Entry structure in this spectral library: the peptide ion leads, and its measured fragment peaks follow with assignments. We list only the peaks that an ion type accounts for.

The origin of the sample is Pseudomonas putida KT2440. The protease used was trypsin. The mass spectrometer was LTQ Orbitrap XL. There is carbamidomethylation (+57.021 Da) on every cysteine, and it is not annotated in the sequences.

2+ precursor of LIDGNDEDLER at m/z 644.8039
175.119 9 y1+
199.180 100 a2+
227.175 18 b2+
342.203 3 b3+
417.246 8 y3+
532.274 5 y4+
661.316 8 y5+
776.341 7 y6+
890.389 2 y7+
947.402 24 y8+
1044.431 1 y9-H2O+
1045.410 3 y9-NH3+
1062.432 87 y9+
1175.516 4 y10+
Confidence: 99%